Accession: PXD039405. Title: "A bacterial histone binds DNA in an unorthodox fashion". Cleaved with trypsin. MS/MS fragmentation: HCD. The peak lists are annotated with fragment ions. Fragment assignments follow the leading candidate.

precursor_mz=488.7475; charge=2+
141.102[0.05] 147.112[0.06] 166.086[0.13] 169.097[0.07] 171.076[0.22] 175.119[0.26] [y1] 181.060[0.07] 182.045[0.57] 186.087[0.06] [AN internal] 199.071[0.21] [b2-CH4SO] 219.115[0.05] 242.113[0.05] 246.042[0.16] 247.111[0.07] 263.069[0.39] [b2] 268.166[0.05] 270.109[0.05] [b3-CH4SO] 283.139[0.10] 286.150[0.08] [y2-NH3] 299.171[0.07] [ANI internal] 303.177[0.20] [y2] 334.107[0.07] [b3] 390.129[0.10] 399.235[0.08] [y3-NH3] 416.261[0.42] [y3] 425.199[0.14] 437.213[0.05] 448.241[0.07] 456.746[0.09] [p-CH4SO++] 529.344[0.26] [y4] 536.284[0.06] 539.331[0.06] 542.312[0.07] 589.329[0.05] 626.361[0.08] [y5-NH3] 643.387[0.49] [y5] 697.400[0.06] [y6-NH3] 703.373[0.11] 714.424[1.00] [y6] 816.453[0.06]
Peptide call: DM[Oxidation]ANIIQR (confident, 99%)
PTMs: oxidation on M2; Theoretical neutral mass: 975.4808 Da; Precursor error: -0.3 ppm; Matched intensity: 62%; Cleavages seen: 6 of 7; Measured neutral mass: 975.480 Da; Order taken from the database: D1-M2